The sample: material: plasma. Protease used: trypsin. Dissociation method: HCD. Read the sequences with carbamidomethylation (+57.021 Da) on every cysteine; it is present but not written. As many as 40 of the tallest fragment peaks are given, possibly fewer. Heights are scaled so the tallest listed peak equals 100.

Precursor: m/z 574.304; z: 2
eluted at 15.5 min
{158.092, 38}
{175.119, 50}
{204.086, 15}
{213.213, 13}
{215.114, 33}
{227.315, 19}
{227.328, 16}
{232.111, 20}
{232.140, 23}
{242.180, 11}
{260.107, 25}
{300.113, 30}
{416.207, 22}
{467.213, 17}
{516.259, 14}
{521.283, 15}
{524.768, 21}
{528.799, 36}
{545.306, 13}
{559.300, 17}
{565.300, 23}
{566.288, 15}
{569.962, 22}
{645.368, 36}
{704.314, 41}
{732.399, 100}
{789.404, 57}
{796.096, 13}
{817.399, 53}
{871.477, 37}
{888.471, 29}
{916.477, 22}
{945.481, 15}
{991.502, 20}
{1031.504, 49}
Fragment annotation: [(175.119, "y1 +R"), (232.140, "y2 +G"), (645.368, "y7"), (732.399, "y8 +S"), (524.768, "y10++ +CR"), (260.107, "b2 +VC"), (416.207, "b3 +R"), (704.314, "b7"), (817.399, "b8 +L"), (158.092, "y1-NH3"), (215.114, "y2-NH3"), (871.477, "y9-NH3"), (1031.504, "y10-NH3"), (516.259, "y10-NH3++"), (232.111, "a2"), (789.404, "a8"), (565.300, "p-H2O++")]
Peptide matches:
- VCRSGSGLVGR, probability 99%
Formula: C45H82N18O15S | Calculated mass: 1146.5928 Da | Explained intensity: 65% | Cleavages seen: 8 of 10 | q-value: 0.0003 | Observed mass: 1146.593 Da | Order not shown by the fragments: G5-G7